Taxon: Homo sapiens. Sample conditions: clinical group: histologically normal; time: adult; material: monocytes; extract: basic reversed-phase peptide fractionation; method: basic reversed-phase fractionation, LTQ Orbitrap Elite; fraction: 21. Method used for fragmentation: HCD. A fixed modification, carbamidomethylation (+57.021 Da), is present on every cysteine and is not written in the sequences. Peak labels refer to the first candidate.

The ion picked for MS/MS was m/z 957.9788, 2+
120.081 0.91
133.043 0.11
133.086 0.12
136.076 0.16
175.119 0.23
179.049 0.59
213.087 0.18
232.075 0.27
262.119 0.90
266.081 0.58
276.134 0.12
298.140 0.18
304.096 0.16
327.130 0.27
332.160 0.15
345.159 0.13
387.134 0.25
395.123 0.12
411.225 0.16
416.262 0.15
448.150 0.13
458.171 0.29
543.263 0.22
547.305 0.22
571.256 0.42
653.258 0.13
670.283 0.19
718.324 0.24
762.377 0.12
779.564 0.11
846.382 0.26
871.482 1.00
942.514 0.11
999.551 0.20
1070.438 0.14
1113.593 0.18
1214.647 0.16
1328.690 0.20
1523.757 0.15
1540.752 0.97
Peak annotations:
175.119,y1
416.262,y3
547.305,y4
871.482,y7
999.551,y8
1113.593,y9
1214.647,y10
1328.690,y11
1540.752,y13
262.119,b2
1523.757,y13-NH3
762.377,y13-NH3²⁺
213.087,int. PD
327.130,int. PDN
670.283,int. PDNTNQ
120.081,immonium F
Leading candidate: [+43.0058]-AFLPDNTNQPNIMQLR
Estimated confidence: 99%
Theoretical neutral mass: 1913.9418 Da | Mass error: +0.7 ppm | Matched intensity: 54% | Protein: Protein transport protein Sec31A (SEC31A, O94979) | Species: Homo sapiens